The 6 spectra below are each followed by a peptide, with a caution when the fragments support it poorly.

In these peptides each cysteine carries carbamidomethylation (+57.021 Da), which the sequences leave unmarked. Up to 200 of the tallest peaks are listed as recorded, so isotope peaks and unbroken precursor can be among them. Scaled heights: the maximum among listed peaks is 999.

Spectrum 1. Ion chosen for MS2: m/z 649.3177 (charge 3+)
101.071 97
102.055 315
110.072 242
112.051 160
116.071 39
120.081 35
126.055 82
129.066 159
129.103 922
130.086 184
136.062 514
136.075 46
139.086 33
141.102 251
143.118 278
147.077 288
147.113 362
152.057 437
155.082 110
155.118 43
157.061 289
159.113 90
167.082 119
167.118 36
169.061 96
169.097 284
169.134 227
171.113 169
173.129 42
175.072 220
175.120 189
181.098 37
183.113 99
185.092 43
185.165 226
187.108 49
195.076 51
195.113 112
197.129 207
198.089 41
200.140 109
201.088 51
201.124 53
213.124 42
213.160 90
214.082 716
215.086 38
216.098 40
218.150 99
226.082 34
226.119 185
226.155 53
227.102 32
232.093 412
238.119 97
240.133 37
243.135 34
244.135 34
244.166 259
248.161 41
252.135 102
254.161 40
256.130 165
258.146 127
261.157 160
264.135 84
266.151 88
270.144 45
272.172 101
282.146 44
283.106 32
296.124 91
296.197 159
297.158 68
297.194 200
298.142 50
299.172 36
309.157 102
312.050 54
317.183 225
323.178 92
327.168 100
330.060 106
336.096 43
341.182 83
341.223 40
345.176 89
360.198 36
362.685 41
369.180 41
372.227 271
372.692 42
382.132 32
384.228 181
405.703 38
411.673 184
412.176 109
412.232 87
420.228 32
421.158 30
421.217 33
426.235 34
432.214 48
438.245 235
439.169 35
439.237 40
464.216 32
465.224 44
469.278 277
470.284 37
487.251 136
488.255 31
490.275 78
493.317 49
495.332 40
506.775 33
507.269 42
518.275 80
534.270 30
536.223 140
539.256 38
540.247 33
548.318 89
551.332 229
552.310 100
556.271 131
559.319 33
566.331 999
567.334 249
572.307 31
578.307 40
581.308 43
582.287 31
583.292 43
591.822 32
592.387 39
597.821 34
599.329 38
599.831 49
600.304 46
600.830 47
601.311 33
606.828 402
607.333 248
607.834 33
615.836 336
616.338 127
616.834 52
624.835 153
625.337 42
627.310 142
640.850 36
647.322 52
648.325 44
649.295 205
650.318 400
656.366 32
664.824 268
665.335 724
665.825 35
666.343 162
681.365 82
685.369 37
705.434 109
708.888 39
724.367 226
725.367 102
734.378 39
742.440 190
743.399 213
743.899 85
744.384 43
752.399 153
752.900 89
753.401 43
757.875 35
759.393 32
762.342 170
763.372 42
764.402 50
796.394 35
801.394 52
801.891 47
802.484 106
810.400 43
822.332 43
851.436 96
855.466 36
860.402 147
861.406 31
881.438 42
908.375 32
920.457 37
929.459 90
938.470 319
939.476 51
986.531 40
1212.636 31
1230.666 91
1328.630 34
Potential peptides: {"SSGLSSVPASRPSS(ph)PPPGAK": 0.70, "SSGLSSVPASRPS(ph)SPPPGAK": 0.15, "SSGLSSVPAS(ph)RPSSPPPGAK": 0.05}
Localization is not certain.
Fragment ions (best match): [(129.103, "y1-H2O+"), (130.086, "y1-NH3+"), (147.077, "a2+"), (147.113, "y1+"), (157.061, "b2-H2O+"), (175.072, "b2+"), (200.140, "y2-H2O+"), (201.124, "y2-NH3+"), (214.082, "b3-H2O+"), (215.086, "b3-H2O+ isotope"), (218.150, "y2+"), (226.119, "internal PGA"), (232.093, "b3+"), (238.119, "internal PAS-H2O"), (252.135, "internal PPG"), (256.130, "internal PAS"), (258.146, "y3-NH3+"), (317.183, "a4+"), (327.168, "b4-H2O+"), (345.176, "b4+"), (372.227, "y4+"), (412.232, "internal PASR"), (420.228, "internal PPPGA"), (432.214, "b5+"), (469.278, "y5+"), (470.284, "y5+ isotope"), (566.331, "y6+"), (567.334, "y6+ isotope"), (600.304, "b7-H2O+"), (601.311, "b7-H2O+ isotope"), (615.836, "y13-H3PO4++"), (616.338, "y13-H3PO4++ isotope"), (616.834, "y13-H3PO4++ 2nd isotope"), (664.824, "y13++"), (708.888, "y15-H3PO4++"), (752.399, "y16-H3PO4++"), (752.900, "y16-H3PO4++ isotope"), (753.401, "y16-H3PO4++ 2nd isotope"), (757.875, "y15++"), (801.394, "y16++"), (801.891, "y16++ isotope"), (851.436, "b19-H3PO4++"), (1230.666, "y13-H3PO4+"), (1328.630, "y13+")]

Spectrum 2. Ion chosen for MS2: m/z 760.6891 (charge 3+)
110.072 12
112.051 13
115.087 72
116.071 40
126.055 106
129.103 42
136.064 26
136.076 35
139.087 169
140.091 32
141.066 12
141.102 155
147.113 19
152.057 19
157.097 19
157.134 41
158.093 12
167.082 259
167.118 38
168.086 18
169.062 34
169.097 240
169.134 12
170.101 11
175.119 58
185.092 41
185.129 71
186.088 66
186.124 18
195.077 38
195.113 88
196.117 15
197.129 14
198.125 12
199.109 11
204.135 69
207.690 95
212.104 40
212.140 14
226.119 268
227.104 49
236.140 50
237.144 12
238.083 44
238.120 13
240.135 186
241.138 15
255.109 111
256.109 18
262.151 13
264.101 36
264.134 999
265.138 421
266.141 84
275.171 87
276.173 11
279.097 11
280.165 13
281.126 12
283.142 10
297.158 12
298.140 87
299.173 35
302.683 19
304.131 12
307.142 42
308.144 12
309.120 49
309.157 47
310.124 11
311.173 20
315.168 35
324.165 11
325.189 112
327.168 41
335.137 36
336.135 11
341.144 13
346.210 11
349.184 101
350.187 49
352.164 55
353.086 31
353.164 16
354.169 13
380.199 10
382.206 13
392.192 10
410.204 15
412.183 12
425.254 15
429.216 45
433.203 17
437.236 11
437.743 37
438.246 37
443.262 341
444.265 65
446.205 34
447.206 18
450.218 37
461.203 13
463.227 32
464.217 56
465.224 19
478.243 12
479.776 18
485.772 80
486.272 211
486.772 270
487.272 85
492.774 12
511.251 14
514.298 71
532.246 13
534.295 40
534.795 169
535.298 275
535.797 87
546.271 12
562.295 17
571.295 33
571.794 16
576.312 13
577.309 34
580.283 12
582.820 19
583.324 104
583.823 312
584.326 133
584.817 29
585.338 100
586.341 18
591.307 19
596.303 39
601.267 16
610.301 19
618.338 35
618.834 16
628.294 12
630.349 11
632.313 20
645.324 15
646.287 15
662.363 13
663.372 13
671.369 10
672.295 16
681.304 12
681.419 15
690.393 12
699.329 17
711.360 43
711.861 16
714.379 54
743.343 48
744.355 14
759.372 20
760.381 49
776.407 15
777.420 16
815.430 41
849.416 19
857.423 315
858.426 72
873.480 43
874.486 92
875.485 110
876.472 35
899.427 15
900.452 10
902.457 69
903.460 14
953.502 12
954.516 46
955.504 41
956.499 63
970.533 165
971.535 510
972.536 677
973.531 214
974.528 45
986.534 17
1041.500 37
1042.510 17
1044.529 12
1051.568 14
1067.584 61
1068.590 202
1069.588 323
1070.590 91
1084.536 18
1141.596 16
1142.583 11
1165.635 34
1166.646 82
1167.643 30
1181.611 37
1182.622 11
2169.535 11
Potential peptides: {"IANPEAYAS(ph)AAPAASTEAAPAAGK": 0.80, "IANPEAY(ph)ASAAPAASTEAAPAAGK": 0.05}
Localization is not certain.
Fragment ions (best match): [(129.103, "y1-H2O+"), (136.076, "immonium Y"), (147.113, "y1+"), (157.134, "a2+"), (167.118, "b2-H2O+"), (185.129, "b2+"), (186.124, "y2-H2O+"), (204.135, "y2+"), (275.171, "y3+"), (276.173, "y3+ isotope"), (299.173, "b3+"), (346.210, "y4+"), (349.184, "y8-NH3++"), (443.262, "y5+"), (444.265, "y5+ isotope"), (478.243, "y11-H2O++"), (514.298, "y6+"), (562.295, "y13-H2O++"), (571.295, "y13++"), (571.794, "y13++ isotope"), (585.338, "y7+"), (586.341, "y7+ isotope"), (596.303, "b6+"), (714.379, "y8+"), (815.430, "y9+"), (899.427, "b9-H3PO4+"), (902.457, "y10+"), (903.460, "y10+ isotope"), (1041.500, "b11-H3PO4+"), (1042.510, "b11-H3PO4+ isotope"), (1044.529, "y12+"), (1141.596, "y13+")]

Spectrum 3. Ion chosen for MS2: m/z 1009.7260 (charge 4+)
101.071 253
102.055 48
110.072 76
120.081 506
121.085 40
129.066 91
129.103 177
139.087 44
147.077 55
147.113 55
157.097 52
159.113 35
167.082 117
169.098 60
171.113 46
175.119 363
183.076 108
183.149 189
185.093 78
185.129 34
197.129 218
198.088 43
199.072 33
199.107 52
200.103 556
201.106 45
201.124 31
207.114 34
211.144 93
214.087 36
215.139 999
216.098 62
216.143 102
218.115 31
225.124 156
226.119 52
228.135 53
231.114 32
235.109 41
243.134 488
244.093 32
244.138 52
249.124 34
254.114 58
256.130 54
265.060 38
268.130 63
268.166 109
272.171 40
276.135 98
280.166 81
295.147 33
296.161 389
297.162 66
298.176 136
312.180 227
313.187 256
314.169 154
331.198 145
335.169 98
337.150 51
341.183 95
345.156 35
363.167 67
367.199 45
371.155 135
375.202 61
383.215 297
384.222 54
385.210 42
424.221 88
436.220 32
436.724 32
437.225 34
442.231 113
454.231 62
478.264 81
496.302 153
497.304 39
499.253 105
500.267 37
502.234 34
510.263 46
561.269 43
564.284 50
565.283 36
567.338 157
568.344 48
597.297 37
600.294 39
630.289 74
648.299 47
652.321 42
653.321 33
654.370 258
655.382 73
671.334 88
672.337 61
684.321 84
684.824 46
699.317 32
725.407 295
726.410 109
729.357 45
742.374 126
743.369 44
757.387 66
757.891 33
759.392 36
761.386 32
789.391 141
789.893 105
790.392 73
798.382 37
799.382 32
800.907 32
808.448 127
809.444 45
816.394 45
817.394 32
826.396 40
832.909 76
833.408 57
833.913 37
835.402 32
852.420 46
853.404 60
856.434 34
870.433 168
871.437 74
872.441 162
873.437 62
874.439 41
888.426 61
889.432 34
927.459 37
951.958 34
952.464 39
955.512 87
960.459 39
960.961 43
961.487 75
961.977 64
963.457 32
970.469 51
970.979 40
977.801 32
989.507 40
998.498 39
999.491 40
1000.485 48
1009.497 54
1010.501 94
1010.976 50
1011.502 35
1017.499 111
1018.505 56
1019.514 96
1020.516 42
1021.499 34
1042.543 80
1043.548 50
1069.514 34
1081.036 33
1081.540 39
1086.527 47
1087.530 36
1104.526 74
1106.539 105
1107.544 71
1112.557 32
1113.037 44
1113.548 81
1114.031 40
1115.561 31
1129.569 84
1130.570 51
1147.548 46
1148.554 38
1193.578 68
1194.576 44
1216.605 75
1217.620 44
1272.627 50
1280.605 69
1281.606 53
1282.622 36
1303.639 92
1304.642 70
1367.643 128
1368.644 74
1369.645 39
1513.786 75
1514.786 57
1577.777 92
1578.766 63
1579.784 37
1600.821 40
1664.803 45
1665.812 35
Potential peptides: {"EIAQPTGDKTAAQFSVS(ph)PSTFQSPISSSSFM(ox)ASALAHR": 0.70, "EIAQPTGDKT(ph)AAQFSVSPSTFQSPISSSSFM(ox)ASALAHR": 0.10, "EIAQPT(ph)GDKTAAQFSVSPSTFQSPISSSSFM(ox)ASALAHR": 0.10, "EIAQPTGDKTAAQFS(ph)VSPSTFQSPISSSSFM(ox)ASALAHR": 0.05}
Localization is not certain.
Fragment ions (best match): [(101.071, "immonium Q"), (102.055, "a1+"), (110.072, "immonium H"), (120.081, "immonium F"), (121.085, "immonium F isotope"), (157.097, "internal PS-CO"), (167.082, "internal PS-H2O"), (171.113, "internal PT-CO"), (175.119, "y1+"), (183.149, "internal PI-CO"), (185.093, "internal PS"), (185.129, "internal IA"), (198.088, "internal QS-H2O"), (199.107, "internal PT"), (200.103, "internal AQ"), (201.106, "internal AQ isotope"), (201.124, "internal IS"), (207.114, "internal FS-CO"), (211.144, "internal PI"), (215.139, "a2+"), (216.098, "internal QS"), (216.143, "a2+ isotope"), (225.124, "b2-H2O+"), (226.119, "internal QP"), (231.114, "internal TF-H2O"), (235.109, "internal FS"), (243.134, "b2+"), (244.138, "b2+ isotope"), (249.124, "internal TF"), (256.130, "internal PTG"), (265.060, "internal S(ph)P"), (276.135, "internal QF"), (280.166, "internal SPI-H2O"), (295.147, "y2-NH3+"), (296.161, "b3-H2O+"), (297.162, "b3-H2O+ isotope"), (298.176, "internal SPI"), (312.180, "y2+"), (313.187, "internal IAQ"), (314.169, "b3+"), (345.156, "internal QFS-H2O"), (363.167, "internal QFS"), (371.155, "internal PTGD"), (383.215, "y3+"), (384.222, "y3+ isotope"), (385.210, "internal SPIS"), (424.221, "b4-H2O+"), (442.231, "b4+"), (496.302, "y4+"), (497.304, "y4+ isotope"), (499.253, "internal PTGDK"), (510.263, "y9++"), (561.269, "internal PSTFQ"), (567.338, "y5+"), (568.344, "y5+ isotope"), (597.297, "y11++"), (648.299, "internal PSTFQS"), (652.321, "y13-CH4SO++"), (654.370, "y6+"), (684.321, "y13++"), (684.824, "y13++ isotope"), (725.407, "y7+"), (726.410, "y7+ isotope"), (789.391, "y15++"), (789.893, "y15++ isotope"), (790.392, "y15++ 2nd isotope"), (800.907, "y16-CH4SO++"), (808.448, "y8-CH4SO+"), (809.444, "y8-CH4SO+ isotope"), (832.909, "y16++"), (833.408, "y16++ isotope"), (833.913, "y16++ 2nd isotope"), (872.441, "y8+"), (873.437, "y8+ isotope"), (874.439, "y8+ 2nd isotope"), (888.426, "y17-NH3++"), (955.512, "y9-CH4SO+"), (970.469, "y18++"), (970.979, "y18++ isotope"), (1019.514, "y9+"), (1020.516, "y9+ isotope"), (1042.543, "y10-CH4SO+"), (1043.548, "y10-CH4SO+ isotope"), (1081.036, "y21-CH4SO++"), (1081.540, "y21-CH4SO++ isotope"), (1104.526, "y21-NH3++"), (1106.539, "y10+"), (1107.544, "y10+ isotope"), (1112.557, "b11+"), (1113.037, "y21++"), (1113.548, "y21++ isotope"), (1147.548, "y22-H3PO4++"), (1193.578, "y11+"), (1194.576, "y11+ isotope"), (1216.605, "y12-CH4SO+"), (1280.605, "y12+"), (1281.606, "y12+ isotope"), (1303.639, "y13-CH4SO+"), (1304.642, "y13-CH4SO+ isotope"), (1367.643, "y13+"), (1368.644, "y13+ isotope"), (1369.645, "y13+ 2nd isotope"), (1513.786, "y15-CH4SO+"), (1514.786, "y15-CH4SO+ isotope"), (1577.777, "y15+"), (1600.821, "y16-CH4SO+"), (1664.803, "y16+"), (1665.812, "y16+ isotope")]

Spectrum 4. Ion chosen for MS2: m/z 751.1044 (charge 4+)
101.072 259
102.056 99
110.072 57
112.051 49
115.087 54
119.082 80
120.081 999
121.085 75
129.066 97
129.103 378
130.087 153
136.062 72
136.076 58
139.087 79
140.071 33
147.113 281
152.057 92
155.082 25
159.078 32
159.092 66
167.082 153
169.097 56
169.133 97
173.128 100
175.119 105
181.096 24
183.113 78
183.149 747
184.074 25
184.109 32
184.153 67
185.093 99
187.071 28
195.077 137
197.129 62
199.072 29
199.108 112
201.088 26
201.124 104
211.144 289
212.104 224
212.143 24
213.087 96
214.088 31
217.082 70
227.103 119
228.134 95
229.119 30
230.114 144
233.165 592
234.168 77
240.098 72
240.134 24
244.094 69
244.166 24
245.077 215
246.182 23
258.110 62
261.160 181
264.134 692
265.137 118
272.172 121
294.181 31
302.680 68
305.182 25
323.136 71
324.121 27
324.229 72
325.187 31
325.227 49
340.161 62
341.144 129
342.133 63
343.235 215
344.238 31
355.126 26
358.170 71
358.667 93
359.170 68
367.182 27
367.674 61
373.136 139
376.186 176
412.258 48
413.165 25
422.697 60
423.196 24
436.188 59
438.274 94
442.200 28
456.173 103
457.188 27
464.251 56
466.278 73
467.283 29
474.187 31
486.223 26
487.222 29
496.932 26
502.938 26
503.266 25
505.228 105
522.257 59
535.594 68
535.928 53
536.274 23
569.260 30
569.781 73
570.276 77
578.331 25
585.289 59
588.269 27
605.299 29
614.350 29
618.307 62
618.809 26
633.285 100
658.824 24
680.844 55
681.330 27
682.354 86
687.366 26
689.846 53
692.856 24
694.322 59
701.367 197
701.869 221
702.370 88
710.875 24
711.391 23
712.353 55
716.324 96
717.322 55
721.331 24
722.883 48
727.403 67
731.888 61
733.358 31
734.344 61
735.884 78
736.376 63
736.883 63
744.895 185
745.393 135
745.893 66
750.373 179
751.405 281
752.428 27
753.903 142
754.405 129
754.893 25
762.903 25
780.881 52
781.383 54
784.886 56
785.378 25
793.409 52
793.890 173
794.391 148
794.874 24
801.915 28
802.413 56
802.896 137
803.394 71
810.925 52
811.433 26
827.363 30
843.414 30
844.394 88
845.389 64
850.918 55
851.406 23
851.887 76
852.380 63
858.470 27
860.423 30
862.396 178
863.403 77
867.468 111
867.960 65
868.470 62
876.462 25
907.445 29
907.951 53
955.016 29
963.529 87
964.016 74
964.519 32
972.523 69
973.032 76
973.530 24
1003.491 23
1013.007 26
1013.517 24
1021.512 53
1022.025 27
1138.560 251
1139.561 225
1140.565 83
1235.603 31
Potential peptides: {"FLDEQTQPILNPETEKT(ph)SRPSS(ph)PVK": 0.30, "FLDEQTQPILNPETEKTS(ph)RPSS(ph)PVK": 0.20, "FLDEQTQPILNPET(ph)EKTSRPSS(ph)PVK": 0.15, "FLDEQTQPILNPETEKTSRPS(ph)S(ph)PVK": 0.05}
Localization is not certain.
Fragment ions (best match): [(101.072, "immonium Q"), (102.056, "immonium E"), (120.081, "immonium F"), (121.085, "immonium F isotope"), (129.103, "y1-H2O+"), (130.087, "y1-NH3+"), (147.113, "y1+"), (233.165, "a2+"), (234.168, "a2+ isotope"), (246.182, "y2+"), (261.160, "b2+"), (323.136, "internal NPE-H2O"), (324.229, "internal PIL"), (325.187, "internal LNP"), (341.144, "internal NPE"), (343.235, "y3+"), (344.238, "y3+ isotope"), (355.126, "internal DEQ-H2O"), (358.170, "b3-H2O+"), (373.136, "internal DEQ"), (376.186, "b3+"), (412.258, "y4-H3PO4+"), (438.274, "internal PILN"), (474.187, "internal DEQT"), (486.223, "internal LDEQ"), (487.222, "b4-H2O+"), (505.228, "b4+"), (585.289, "internal PETEK"), (633.285, "b5+"), (689.846, "y12-H3PO4++"), (694.322, "y6+"), (716.324, "b6-H2O+"), (717.322, "b6-H2O+ isotope"), (734.344, "b6+"), (802.896, "y14-H3PO4++"), (803.394, "y14-H3PO4++ isotope"), (844.394, "b7-H2O+"), (851.887, "y14++"), (862.396, "b7+"), (863.403, "b7+ isotope"), (1021.512, "y18-H3PO4++")]

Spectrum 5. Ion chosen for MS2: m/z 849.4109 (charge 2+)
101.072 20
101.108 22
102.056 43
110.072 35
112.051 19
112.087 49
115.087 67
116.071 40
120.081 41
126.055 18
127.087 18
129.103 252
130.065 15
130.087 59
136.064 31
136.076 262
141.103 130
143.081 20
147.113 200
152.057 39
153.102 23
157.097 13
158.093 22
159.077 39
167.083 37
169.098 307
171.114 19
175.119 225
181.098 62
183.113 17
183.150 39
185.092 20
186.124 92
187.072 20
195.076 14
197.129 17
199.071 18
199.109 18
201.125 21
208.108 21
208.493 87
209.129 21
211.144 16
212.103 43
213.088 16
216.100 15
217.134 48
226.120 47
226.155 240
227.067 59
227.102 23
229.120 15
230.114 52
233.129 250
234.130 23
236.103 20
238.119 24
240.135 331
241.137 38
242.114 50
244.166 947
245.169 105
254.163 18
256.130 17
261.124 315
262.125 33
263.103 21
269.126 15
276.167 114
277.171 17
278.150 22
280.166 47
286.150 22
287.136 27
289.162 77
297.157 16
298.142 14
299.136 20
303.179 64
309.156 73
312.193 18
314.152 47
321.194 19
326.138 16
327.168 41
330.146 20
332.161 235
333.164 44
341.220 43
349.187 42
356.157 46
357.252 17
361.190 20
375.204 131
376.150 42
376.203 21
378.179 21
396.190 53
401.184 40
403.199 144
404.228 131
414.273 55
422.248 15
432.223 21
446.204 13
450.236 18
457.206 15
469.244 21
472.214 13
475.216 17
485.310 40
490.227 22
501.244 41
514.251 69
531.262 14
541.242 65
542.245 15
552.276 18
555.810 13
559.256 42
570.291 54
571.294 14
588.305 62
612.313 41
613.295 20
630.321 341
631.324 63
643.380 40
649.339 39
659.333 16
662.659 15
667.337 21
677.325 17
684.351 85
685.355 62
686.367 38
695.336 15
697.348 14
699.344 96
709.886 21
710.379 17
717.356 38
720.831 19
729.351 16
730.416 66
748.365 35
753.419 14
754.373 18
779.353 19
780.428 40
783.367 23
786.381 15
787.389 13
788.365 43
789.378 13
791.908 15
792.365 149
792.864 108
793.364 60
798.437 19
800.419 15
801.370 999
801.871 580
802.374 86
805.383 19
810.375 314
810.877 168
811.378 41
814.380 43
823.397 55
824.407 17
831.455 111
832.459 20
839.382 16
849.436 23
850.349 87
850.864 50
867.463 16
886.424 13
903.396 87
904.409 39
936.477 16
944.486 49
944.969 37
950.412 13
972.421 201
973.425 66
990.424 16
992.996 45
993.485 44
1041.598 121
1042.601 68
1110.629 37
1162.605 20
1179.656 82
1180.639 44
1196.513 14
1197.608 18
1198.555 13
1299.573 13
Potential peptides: {"YPAASS(ph)PITSGTAGLPK": 0.95}
Modified residues: phosphorylation on S6
Mass error: -0.0 ppm
Cleavages seen: 13 of 16
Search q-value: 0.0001
Fragment ions: [(101.108, "immonium K"), (129.103, "y1-H2O+"), (130.087, "y1-NH3+"), (136.076, "immonium Y"), (147.113, "y1+"), (212.103, "internal AAS-H2O"), (226.155, "y2-H2O+"), (230.114, "internal AAS"), (233.129, "a2+"), (234.130, "a2+ isotope"), (240.135, "internal PAA"), (241.137, "internal PAA isotope"), (244.166, "y2+"), (245.169, "y2+ isotope"), (261.124, "b2+"), (262.125, "b2+ isotope"), (287.136, "internal GTAG"), (312.193, "internal PIT"), (314.152, "b3-H2O+"), (327.168, "internal PAAS"), (332.161, "b3+"), (333.164, "b3+ isotope"), (357.252, "y3+"), (375.204, "a4+"), (403.199, "b4+"), (414.273, "y4+"), (485.310, "y5+"), (490.227, "b5+"), (555.810, "y12-H3PO4++"), (559.256, "b6-H3PO4+"), (643.380, "y7+"), (730.416, "y8+"), (800.419, "precursor-H3PO4++"), (831.455, "y9+"), (832.459, "y9+ isotope"), (950.412, "b9-H2O+"), (1041.598, "y11+"), (1042.601, "y11+ isotope")]

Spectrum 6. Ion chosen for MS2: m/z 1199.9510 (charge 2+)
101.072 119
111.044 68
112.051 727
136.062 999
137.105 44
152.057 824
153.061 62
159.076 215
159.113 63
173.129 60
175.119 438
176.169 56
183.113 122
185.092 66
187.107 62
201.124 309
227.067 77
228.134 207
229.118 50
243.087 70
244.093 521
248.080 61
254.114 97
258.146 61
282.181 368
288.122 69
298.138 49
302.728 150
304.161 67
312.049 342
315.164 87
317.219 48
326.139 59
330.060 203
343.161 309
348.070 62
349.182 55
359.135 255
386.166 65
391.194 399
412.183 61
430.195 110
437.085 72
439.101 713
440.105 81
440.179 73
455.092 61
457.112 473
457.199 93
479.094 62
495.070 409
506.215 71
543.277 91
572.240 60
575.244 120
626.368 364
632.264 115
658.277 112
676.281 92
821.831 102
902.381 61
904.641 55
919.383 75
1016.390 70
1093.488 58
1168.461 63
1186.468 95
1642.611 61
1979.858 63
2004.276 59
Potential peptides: {"ISVQDPSSNATS(ph)DNETS(ph)DSER": 0.45, "ISVQDPSSNAT(ph)SDNETS(ph)DSER": 0.20, "ISVQDPS(ph)SNATSDNETS(ph)DSER": 0.10, "ISVQDPSS(ph)NATSDNETS(ph)DSER": 0.05}
Localization is not certain.
Fragment ions (best match): [(101.072, "immonium Q"), (173.129, "a2+"), (175.119, "y1+"), (183.113, "b2-H2O+"), (201.124, "b2+"), (282.181, "b3-H2O+"), (304.161, "y2+"), (391.194, "y3+"), (506.215, "y4+"), (543.277, "b5+"), (575.244, "y5-H3PO4+"), (919.383, "y8-H3PO4+")]

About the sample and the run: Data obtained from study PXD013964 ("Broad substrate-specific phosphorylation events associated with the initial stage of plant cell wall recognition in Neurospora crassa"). Species of origin: Neurospora crassa. Digestion of the proteins employed trypsin. Instrument used: Q Exactive.